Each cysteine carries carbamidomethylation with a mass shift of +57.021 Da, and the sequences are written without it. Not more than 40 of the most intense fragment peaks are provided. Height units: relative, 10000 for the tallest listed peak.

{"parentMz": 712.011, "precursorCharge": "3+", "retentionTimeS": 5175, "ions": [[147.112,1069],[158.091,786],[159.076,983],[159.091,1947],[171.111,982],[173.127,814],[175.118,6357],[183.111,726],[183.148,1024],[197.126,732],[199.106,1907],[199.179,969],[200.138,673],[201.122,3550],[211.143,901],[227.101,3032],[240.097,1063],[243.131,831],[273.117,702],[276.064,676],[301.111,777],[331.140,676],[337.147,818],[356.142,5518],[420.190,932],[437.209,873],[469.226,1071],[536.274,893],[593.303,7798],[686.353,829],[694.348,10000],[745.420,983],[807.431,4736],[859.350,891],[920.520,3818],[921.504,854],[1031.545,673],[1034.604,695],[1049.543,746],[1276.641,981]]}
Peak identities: y1-NH3 (158.09); TG internal (159.08); b2 (171.11); y1 (175.12); LP-CO internal (183.15); PE-CO internal (199.11); LP internal (211.14); PE internal (227.10); EL internal (243.13); y2-NH3 (273.12); CD internal (276.06); DGQ internal (301.11); b3 (331.14); PEE internal (356.14); y3-NH3 (420.19); y3 (437.21); LPEE internal (469.23); y4 (536.27); y5 (593.30); y12-NH3++ (686.35); y6 (694.35); y7 (807.43); b8 (859.35); y8 (920.52); y9-H2O (1031.55); y9 (1049.54)
Interpretation: GICDGQDLPEELLTGVFDR
Est. probability: 0.99
Modifications: only the fixed ones
Calculated monoisotopic mass: 2133.0048 Da
Intensity explained: 79%
Bond coverage: 11 of 18
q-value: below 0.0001
Species: Phaeodactylum tricornutum
Observed mass: 2133.011 Da
Order not fixed by the main ion series: G1-I2, D4-L8, P9-E10, F17-D18

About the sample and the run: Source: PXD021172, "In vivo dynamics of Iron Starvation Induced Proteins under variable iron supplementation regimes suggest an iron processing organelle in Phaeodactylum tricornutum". Species sampled: Phaeodactylum tricornutum. Enzymatic digestion was performed using trypsin. Data acquired on Q Exactive Plus.